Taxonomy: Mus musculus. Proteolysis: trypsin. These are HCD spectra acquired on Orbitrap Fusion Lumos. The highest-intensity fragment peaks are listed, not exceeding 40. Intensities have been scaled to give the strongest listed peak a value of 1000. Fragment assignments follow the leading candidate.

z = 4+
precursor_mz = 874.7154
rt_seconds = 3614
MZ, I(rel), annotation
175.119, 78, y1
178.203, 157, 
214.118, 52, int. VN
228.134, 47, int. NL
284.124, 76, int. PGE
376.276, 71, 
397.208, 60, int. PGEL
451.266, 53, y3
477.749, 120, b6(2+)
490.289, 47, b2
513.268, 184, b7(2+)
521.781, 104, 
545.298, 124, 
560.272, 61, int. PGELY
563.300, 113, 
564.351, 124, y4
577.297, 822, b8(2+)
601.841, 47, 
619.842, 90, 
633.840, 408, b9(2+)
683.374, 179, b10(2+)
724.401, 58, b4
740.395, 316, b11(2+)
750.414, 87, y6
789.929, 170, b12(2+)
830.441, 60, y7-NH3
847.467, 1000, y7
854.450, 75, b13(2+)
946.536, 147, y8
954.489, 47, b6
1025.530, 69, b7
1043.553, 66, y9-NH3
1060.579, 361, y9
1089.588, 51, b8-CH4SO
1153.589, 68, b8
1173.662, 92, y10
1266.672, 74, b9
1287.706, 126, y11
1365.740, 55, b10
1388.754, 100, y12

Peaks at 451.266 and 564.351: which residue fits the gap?
The observed gap, 113.085, agrees with the residue mass of leucine or isoleucine (L/I), 113.084.

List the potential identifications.
1) (tmt)-IM(ox)PHTEAQIVNVETGELTNLNVPGELYIR, secure